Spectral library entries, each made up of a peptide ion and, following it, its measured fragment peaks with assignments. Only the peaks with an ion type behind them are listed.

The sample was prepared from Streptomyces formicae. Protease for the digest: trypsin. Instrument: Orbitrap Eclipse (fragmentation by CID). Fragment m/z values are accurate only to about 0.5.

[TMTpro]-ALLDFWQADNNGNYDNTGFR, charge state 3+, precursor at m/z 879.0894
(379.2,20) = y3; (480.3,20) = y4; (594.3,34) = y5; (602.4,14) = b3; (709.3,51) = y6
(710.3,13) = y6 13C; (717.5,34) = b4; (718.5,10) = b4 13C; (729.2,20) = y13++; (793.3,13) = y14++
(796.9,55) = b11++; (825.4,25) = b12++; (864.5,100) = b5; (865.5,35) = b5 13C; (872.4,15) = y7
(963.9,57) = b14++; (986.4,15) = y8; (1043.4,59) = y9; (1044.5,20) = y9 13C; (1050.6,58) = b6
(1051.6,22) = b6 13C; (1129.5,41) = b17++; (1157.5,26) = y10; (1158.5,9) = y10 13C; (1178.7,54) = b7
(1179.6,23) = b7 13C; (1249.6,25) = b8; (1250.7,9) = b8 13C; (1271.5,11) = y11; (1364.7,10) = b9
(1369.5,14) = y12-NH3; (1386.5,18) = y12; (1387.5,9) = y12 13C; (1440.6,17) = y13-NH3; (1457.5,16) = y13
Chance of being right: 99%